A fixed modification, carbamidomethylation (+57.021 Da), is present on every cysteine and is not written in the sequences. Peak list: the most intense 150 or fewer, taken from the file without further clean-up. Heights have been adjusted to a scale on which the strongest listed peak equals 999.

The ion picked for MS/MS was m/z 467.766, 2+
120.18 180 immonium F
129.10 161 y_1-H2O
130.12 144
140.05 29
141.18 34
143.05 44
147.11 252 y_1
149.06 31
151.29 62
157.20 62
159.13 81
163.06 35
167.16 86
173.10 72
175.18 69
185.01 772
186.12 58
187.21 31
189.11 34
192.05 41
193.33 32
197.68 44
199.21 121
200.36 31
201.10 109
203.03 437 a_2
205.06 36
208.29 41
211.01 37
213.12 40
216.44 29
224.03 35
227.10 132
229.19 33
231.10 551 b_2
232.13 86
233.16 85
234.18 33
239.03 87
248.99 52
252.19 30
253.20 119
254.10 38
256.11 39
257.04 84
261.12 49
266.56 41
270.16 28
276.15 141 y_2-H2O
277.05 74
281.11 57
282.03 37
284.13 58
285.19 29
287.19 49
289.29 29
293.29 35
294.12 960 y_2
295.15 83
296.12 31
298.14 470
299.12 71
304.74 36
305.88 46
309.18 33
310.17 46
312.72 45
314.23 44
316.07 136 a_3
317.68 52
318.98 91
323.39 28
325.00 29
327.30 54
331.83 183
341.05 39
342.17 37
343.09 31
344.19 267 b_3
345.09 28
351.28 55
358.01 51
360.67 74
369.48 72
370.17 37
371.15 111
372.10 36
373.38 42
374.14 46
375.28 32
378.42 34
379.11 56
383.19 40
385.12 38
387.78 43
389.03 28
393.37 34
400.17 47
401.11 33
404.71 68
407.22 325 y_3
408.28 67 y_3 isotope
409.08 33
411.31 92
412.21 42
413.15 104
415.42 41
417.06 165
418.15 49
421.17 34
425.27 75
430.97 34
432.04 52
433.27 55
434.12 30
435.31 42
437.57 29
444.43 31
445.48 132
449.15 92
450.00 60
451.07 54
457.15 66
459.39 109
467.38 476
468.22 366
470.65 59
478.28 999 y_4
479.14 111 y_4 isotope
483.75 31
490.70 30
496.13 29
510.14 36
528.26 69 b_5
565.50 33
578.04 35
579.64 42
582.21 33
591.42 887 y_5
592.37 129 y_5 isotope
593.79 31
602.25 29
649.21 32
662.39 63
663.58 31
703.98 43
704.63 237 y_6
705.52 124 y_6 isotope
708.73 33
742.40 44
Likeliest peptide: DDLLAIFK [confident, 99%]
Modifications: none
Molecular formula: C44H71N9O13
Matched intensity: 40%
Precursor neutral mass: 933.517 Da
Stretches of unproven order: none

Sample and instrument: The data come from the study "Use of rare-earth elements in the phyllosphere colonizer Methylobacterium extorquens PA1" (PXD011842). Sample source (organism): Methylorubrum extorquens PA1. Sample details: strain: PA1; material: bacterial cells. Digest: trypsin. Run on Orbitrap Fusion, fragmented with HCD. Fragment tolerance: 0.5 m/z.